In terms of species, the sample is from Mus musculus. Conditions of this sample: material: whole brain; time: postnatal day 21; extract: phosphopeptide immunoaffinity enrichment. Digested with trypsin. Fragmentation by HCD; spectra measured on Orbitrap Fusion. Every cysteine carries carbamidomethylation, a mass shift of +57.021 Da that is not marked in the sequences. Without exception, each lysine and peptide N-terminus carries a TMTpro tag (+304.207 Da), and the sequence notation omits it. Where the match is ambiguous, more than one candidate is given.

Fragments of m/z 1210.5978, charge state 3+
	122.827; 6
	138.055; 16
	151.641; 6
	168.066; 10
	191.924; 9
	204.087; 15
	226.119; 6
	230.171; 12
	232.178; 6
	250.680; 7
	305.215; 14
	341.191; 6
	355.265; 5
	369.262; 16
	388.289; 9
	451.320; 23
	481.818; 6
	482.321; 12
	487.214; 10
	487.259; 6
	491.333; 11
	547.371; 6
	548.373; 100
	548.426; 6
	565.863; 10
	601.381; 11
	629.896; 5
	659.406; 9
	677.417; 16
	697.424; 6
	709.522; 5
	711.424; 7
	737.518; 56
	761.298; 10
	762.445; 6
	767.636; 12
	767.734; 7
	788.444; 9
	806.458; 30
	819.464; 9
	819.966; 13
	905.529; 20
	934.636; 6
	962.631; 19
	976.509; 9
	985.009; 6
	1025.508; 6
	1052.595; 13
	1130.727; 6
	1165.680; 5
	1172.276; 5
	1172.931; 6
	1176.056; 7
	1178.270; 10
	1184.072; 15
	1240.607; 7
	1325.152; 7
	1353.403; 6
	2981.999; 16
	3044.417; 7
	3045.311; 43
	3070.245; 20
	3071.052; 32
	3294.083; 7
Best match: KPQPAAGYTDS[+79.9663]EDEGDDLFVEEPK - very likely
PTMs: phosphorylation on S11 | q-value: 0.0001 | Taxon: Mus musculus | Order not shown by the fragments: P2-Q3, P4-A5, T9-D10, S11-D17
Fragment annotation: y2 (548.373) | b1 (737.518) | y4 (806.458) | y1 (451.320) | y5 (905.529) | b3 (962.631) | b1(2+) (369.262) | y3 (677.417) | b17-H3PO4(2+) (1184.072) | intact tag (305.215) | y6 (1052.595) | b10(2+) iso1 (819.966) | b6(2+) (601.381) | b5(2+) (565.863) | y3-H2O (659.406) | y4-H2O (788.444) | b10(2+) (819.464) | b8(2+) (711.424) | b18-H3PO4(2+) (1240.607) | a3 (934.636) | b5 (1130.727) | PQ internal (226.119) | b3(2+) (481.818) | b7(2+) (629.896) | a1 (709.522) | y7 (1165.680)